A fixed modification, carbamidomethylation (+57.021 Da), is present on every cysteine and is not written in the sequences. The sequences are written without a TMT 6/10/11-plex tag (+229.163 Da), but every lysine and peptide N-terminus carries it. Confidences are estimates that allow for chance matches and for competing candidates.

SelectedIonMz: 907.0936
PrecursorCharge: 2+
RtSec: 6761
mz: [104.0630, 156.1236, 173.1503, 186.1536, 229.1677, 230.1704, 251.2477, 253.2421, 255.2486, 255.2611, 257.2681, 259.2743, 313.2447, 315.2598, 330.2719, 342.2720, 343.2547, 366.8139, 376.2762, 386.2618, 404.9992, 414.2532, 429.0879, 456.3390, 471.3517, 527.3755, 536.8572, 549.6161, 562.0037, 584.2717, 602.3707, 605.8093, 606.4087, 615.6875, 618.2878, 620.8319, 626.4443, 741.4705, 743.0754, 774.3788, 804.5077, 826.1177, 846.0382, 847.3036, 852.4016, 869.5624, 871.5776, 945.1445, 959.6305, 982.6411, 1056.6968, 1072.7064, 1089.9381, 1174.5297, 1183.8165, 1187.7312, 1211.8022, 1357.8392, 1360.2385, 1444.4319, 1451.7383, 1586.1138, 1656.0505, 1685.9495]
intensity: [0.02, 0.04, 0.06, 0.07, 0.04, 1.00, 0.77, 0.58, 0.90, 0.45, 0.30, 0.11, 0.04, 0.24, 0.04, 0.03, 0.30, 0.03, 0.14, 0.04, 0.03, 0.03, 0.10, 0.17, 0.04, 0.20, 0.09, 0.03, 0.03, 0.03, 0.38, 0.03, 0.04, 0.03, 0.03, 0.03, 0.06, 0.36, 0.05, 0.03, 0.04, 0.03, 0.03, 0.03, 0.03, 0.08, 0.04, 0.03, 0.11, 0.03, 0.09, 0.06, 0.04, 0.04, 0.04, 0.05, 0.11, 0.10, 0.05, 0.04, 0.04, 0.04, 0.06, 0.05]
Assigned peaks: whole tag = 230.1704; y3 = 602.3707; b5 = 741.4705; b1 = 343.2547; a1 = 315.2598; b3 = 527.3755; b2 = 456.3390; y1 = 376.2762; y4 = 959.6305; b7 = 1211.8022; y8 = 1357.8392; y5++ = 536.8572; b4 = 626.4443; y5 = 1072.7064; y6 = 1187.7312; b7++ = 606.4087; a7 = 1183.8165
Call: IIAVDIKPEK
Match confidence: 99%
PTMs: only the fixed ones | Elemental formula: C76[13C]12H152N15[15N]3O21 | Theoretical neutral mass: 1812.1693 Da | Precursor mass error: +1.8 ppm | Explained intensity: 42% | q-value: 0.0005 | Precursor neutral mass: 1812.173 Da | Order not shown by the fragments: P8-E9

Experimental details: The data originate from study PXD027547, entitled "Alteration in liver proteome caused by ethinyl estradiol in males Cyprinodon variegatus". The sample was obtained from Cyprinodon variegatus. Experimental condition: run type: fraction series; material: liver; sex: male; TMT mix: 5 ethinyl estradiol 100 ng/L pools and 5 solvent control (DMSO) pools; time: 7 days exposure. Digest: trypsin. Note that the instrument was LTQ Orbitrap Elite.